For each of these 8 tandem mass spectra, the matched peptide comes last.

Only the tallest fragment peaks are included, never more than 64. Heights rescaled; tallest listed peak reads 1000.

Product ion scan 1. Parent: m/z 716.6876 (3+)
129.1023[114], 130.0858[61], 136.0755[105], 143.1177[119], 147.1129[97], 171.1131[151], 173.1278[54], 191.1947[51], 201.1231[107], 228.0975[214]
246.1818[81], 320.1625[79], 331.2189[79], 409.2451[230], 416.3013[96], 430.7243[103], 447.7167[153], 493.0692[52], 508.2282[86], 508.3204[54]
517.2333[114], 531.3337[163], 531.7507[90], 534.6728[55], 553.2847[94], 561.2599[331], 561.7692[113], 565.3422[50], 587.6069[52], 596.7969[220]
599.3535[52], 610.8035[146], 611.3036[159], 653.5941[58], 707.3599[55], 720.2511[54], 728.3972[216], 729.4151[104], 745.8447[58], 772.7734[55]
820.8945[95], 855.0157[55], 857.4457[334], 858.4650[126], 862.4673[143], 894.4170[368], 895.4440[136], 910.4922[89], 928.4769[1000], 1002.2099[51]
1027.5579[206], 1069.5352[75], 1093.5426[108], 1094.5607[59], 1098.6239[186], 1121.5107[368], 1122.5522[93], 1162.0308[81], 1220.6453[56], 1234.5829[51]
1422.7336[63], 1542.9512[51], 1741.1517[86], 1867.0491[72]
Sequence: [+42.0106]-GILSFDKSC[+57.0215]AVAEYGVYVK (confidence 85%); alternatively something unlisted (confidence 15%)
Modified residues: acetylation on the N-terminus and carbamidomethylation on C9 | Molecular formula: C98H150N22O30S | Cleavages seen: 9 of 18
Peak identities: y1-H2O = 129.1023; y1-NH3 = 130.0858; imm Y = 136.0755; internal AV-CO = 143.1177; y1 = 147.1129; internal AV = 171.1131; internal LS-CO = 173.1278; internal LS = 201.1231; y2 = 246.1818; internal YGV = 320.1625; y3 = 409.2451; y4 = 508.3204; b9-NH3 2+ = 517.2333; b10 2+ = 561.2599; y5 = 565.3422; b11 2+ = 610.8035; b11 2+ isotope = 611.3036; y6 = 728.3972; b15 2+ = 820.8945; y7 = 857.4457; y8 = 928.4769; y9 = 1027.5579; a10 = 1093.5426; b10 = 1121.5107

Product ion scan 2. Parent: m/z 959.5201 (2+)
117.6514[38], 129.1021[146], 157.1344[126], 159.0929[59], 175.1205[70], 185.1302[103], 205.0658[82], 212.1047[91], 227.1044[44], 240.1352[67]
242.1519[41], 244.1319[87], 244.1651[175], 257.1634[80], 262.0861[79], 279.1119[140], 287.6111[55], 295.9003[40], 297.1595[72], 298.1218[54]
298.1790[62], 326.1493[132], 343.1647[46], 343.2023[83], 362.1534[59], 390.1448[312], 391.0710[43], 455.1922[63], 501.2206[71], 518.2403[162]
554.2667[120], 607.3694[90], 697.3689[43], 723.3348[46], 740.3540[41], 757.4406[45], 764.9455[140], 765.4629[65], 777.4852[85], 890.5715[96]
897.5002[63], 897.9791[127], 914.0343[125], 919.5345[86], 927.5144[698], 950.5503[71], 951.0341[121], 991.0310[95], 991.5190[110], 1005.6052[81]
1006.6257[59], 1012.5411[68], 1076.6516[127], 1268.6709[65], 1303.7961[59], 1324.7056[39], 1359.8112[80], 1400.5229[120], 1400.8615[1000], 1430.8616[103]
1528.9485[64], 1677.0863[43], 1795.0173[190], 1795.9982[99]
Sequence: M[+15.9949]GGQKPNLADLAVYGVLR (confidence 90%)
Modified residues: oxidation on M1 | Molecular formula: C84H140N24O25S | Cleavages seen: 5 of 17 | From protein: Prostaglandin E synthase 2 (PTGES2, Q9H7Z7) | Species: Homo sapiens
Peak identities: y1 = 175.1205; b2 = 205.0658; b3 = 262.0861; b4-CH4SO = 326.1493; b4 = 390.1448; b5 = 518.2403; y14 2+ = 764.9455; precursor-CH4SO 2+ = 927.5144

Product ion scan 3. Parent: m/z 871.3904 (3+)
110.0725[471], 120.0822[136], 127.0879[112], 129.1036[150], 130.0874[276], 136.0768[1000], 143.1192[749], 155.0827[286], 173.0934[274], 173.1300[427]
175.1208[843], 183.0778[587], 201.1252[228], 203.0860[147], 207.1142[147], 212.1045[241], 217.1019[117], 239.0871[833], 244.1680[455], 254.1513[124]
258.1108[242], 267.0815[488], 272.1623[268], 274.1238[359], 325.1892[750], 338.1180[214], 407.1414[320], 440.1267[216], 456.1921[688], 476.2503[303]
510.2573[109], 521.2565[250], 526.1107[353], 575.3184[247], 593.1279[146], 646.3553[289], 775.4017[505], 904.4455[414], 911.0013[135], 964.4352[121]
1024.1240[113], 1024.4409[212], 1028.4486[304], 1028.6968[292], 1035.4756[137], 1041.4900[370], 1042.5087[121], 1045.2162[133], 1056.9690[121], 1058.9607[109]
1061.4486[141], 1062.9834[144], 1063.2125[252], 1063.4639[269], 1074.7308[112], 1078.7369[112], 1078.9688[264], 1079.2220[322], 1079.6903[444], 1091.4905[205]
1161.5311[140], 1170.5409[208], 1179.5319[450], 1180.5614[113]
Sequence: SIAMATDYDC[+57.0215]WKEHEEAVSVDR (confidence 90%)
Modified residues: carbamidomethylation on C10 | Molecular formula: C110H166N30O40S2 | Cleavages seen: 10 of 21 | From protein: S-methyl-5'-thioadenosine phosphorylase (MTAP, Q13126) | Species: Homo sapiens
Peak identities: imm H = 110.0725; imm Y = 136.0768; a2 = 173.1300; y1 = 175.1208; b2 = 201.1252; a3 = 244.1680; b3-H2O = 254.1513; b3 = 272.1623; internal AMA = 274.1238; y4 = 476.2503; y9 2+ = 521.2565; y5 = 575.3184; y6 = 646.3553; y7 = 775.4017; y8 = 904.4455; y17-NH3 2+ = 1061.4486; y10 = 1170.5409

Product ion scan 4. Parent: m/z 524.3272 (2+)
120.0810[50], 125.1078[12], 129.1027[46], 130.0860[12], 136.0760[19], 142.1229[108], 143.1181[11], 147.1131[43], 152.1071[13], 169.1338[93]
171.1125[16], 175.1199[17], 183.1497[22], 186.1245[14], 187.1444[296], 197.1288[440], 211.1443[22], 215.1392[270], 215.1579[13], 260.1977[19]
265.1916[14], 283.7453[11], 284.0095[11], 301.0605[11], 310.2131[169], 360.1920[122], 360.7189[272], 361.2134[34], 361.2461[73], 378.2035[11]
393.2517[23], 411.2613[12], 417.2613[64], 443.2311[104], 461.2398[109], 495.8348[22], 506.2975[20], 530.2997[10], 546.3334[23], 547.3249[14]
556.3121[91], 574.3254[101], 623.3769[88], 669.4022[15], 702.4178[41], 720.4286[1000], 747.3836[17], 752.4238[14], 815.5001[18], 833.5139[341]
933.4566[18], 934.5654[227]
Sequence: ITLPVYTLK (confidence 99%)
Modified residues: none | Molecular formula: C51H86N10O13 | Cleavages seen: 7 of 8 | From protein: von Hippel-Lindau disease tumor suppressor (VHL, P40337) | Species: Homo sapiens
Peak identities: y1-H2O = 129.1027; y1-NH3 = 130.0860; imm Y = 136.0760; y1 = 147.1131; internal LP-CO = 183.1497; a2 = 187.1444; b2-H2O = 197.1288; internal LP = 211.1443; b2 = 215.1392; y2 = 260.1977; b3-H2O = 310.2131; internal PVY = 360.1920; y6 2+ = 360.7189; y3 = 361.2461; internal YTL = 378.2035; internal TLPV = 411.2613; y7 2+ = 417.2613; internal PVYT = 461.2398; y4-H2O = 506.2975; internal PVYTL = 574.3254; y5 = 623.3769; b6-H2O = 669.4022; y6-H2O = 702.4178; y6 = 720.4286; y7-H2O = 815.5001; y7 = 833.5139; y8 = 934.5654

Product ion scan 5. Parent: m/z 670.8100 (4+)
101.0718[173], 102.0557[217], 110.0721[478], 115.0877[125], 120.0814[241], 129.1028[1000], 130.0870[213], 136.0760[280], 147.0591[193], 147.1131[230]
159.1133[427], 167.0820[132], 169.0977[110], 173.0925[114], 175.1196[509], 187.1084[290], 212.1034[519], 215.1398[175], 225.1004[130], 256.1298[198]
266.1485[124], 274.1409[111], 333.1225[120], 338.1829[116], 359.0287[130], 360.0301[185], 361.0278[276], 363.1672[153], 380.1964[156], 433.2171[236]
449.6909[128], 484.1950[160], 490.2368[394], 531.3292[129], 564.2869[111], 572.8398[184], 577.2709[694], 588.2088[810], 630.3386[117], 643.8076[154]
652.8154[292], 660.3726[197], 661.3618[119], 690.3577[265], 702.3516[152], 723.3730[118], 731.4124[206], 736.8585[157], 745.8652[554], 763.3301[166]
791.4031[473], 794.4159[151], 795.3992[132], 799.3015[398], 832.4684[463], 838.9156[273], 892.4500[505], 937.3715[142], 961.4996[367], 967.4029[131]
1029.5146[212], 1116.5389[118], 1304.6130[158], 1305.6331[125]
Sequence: [+42.0106]-M[+15.9949]SGEC[+57.0215]APNVSVSVSTSHTTISGGGSRG (confidence 90%)
Modified residues: acetylation on the N-terminus, oxidation on M1 and carbamidomethylation on C5 | Molecular formula: C105H174N34O44S2 | Cleavages seen: 13 of 26 | From protein: Keratin, type II cytoskeletal 1 (KRT1, P04264) | Species: Homo sapiens
Peak identities: imm E = 102.0557; imm H = 110.0721; internal SVS-H2O = 256.1298; internal SVS = 274.1409; y5 = 433.2171; y6 = 490.2368; y7 = 577.2709; y14-H2O 2+ = 643.8076; y14 2+ = 652.8154; y8 = 690.3577; y15 2+ = 702.3516; y16-H2O 2+ = 736.8585; y16 2+ = 745.8652; y9 = 791.4031; y17 2+ = 795.3992; y18 2+ = 838.9156; y10 = 892.4500; y11 = 1029.5146; y12 = 1116.5389; y14 = 1304.6130

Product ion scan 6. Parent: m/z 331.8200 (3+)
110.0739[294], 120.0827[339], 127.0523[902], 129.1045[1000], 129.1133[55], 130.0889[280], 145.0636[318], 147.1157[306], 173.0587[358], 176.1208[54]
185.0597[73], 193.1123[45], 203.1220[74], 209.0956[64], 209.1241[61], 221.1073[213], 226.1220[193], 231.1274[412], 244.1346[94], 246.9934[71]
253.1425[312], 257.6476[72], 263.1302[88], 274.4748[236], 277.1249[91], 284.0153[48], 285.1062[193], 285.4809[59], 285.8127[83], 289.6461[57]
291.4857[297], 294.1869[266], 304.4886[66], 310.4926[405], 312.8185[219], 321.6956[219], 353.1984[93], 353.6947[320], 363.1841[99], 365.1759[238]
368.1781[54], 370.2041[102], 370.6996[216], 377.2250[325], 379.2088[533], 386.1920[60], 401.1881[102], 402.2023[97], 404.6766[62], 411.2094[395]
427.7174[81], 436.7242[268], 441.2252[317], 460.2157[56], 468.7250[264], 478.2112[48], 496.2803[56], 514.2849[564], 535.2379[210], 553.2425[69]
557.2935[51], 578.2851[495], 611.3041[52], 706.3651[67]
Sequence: GDDKHM[+15.9949]FK (confidence 99%)
Modified residues: oxidation on M6 | Molecular formula: C42H64N12O14S | Cleavages seen: 7 of 7 | From protein: Repressor of RNA polymerase III transcription MAF1 homolog (MAF1, Q9H063) | Species: Homo sapiens
Peak identities: imm H = 110.0739; imm F = 120.0827; y1-H2O = 129.1045; y1-NH3 = 130.0889; a2 = 145.0636; y1 = 147.1157; b2 = 173.0587; y4-CH4SO 2+ = 257.6476; y6 3+ = 274.4748; b5 2+ = 277.1249; y4 2+ = 289.6461; y2 = 294.1869; precursor-CH4SO 3+ = 310.4926; y7 3+ = 312.8185; y5-CH4SO 2+ = 321.6956; y5 2+ = 353.6947; y3-CH4SO = 377.2250; y6-CH4SO 2+ = 379.2088; y6-H2O 2+ = 402.2023; y6 2+ = 411.2094; y7-CH4SO 2+ = 436.7242; y3 = 441.2252; y7-NH3 2+ = 460.2157; y7 2+ = 468.7250; y4-CH4SO = 514.2849; b5-H2O = 535.2379; b5 = 553.2425; y4 = 578.2851

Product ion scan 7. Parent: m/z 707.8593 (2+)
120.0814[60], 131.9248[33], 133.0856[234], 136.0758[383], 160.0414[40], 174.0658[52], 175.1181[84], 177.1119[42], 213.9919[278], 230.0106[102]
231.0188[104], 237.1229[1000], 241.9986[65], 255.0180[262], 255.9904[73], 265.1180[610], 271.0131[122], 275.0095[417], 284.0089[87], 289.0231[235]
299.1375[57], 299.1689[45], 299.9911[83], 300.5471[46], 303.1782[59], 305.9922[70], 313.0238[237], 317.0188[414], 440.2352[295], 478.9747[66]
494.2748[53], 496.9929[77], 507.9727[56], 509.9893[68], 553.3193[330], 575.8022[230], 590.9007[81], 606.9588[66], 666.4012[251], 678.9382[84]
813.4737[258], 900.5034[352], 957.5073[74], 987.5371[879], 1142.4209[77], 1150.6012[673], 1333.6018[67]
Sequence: TYYSSFIIHQR (confidence 99%)
Modified residues: none | Molecular formula: C66H95N17O18 | Cleavages seen: 9 of 10 | From protein: Zinc finger protein 211 (ZNF211, Q13398) | Species: Homo sapiens
Peak identities: imm F = 120.0814; imm Y = 136.0758; y1 = 175.1181; a2 = 237.1229; b2 = 265.1180; y2 = 303.1782; y3 = 440.2352; y8 2+ = 494.2748; y4 = 553.3193; y9 2+ = 575.8022; y5 = 666.4012; y6 = 813.4737; y7 = 900.5034; y8 = 987.5371; y9 = 1150.6012

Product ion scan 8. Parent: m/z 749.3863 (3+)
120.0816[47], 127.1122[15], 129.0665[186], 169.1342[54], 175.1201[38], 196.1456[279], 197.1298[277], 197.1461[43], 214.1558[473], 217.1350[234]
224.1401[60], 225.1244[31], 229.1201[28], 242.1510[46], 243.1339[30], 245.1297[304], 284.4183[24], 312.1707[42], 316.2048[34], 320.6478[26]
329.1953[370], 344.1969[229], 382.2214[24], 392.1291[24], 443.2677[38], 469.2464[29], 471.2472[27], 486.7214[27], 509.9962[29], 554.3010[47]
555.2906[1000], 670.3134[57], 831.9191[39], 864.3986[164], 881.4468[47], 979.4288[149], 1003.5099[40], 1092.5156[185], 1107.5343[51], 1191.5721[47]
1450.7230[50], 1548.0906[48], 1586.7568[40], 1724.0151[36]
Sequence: QIPFVVELEVLDGHDPEPGR (confidence 90%)
Modified residues: none | Molecular formula: C101H156N26O32 | Cleavages seen: 9 of 19 | From protein: Peroxisomal succinyl-coenzyme A thioesterase (ACOT4, Q8N9L9) | Species: Homo sapiens
Peak identities: imm F = 120.0816; y1 = 175.1201; a2 = 214.1558; internal PF-CO = 217.1350; b2-H2O = 224.1401; b2-NH3 = 225.1244; internal VE = 229.1201; b2 = 242.1510; internal EL = 243.1339; internal PF = 245.1297; y3-NH3 = 312.1707; y3 = 329.1953; internal PFV = 344.1969; internal PFVV = 443.2677; b4-NH3 = 469.2464; internal VELE = 471.2472; y5 = 555.2906; y6 = 670.3134; y8 = 864.3986; y9 = 979.4288; y10 = 1092.5156; y11 = 1191.5721

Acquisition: Species: Homo sapiens. Which fragmentation method? HCD.